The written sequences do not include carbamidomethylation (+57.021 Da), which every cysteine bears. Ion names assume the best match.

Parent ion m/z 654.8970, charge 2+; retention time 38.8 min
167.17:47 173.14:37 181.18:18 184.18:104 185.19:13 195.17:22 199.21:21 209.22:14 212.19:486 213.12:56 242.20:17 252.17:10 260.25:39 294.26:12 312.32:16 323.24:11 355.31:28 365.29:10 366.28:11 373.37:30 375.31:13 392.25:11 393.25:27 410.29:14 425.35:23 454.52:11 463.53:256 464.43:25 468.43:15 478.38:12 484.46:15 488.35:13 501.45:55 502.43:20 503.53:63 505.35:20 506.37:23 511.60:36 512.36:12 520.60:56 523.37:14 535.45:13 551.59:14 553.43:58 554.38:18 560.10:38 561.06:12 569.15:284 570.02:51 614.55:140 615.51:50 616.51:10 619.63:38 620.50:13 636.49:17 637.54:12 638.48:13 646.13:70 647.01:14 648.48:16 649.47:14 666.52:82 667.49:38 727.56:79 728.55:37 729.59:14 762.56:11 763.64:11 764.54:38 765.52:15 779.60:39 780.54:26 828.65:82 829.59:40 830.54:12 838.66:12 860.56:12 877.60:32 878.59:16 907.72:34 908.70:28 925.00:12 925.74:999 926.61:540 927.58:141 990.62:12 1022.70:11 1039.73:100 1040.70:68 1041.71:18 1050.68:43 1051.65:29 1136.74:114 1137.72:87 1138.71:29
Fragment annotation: 260.25 = y2, 373.37 = y3, 501.45 = y4, 614.55 = y5, 727.56 = y6, 828.65 = y7, 925.74 = y8, 463.53 = y8++, 1039.73 = y9, 520.60 = y9++, 1136.74 = y10, 569.15 = y10++, 619.63 = y11++, 173.14 = b2, 355.31 = y3-H2O, 907.72 = y8-H2O, 646.13 = precursor-H2O++, 502.43 = y4 13C, 615.51 = y5 13C, 728.55 = y6 13C, 829.59 = y7 13C, 926.61 = y8 13C, 1040.70 = y9 13C, 1137.72 = y10 13C
Matches:
1) ATPNPTILQILK, 99%
Chemical formula: C60H105N15O17 | Precursor neutral mass: 1307.779 Da

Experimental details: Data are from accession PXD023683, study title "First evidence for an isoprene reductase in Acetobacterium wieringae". The sample: organism: enrichment culture (Acetobacterium wieringae and Comamonas sp.); material: cells; medium: H2/bicarbonate minimal medium; treatment: isoprene; time: 10 days. The digest was prepared with trypsin. Instrument = Orbitrap Fusion Lumos; fragmentation = HCD. MS2 resolution: low (0.5 m/z tolerance).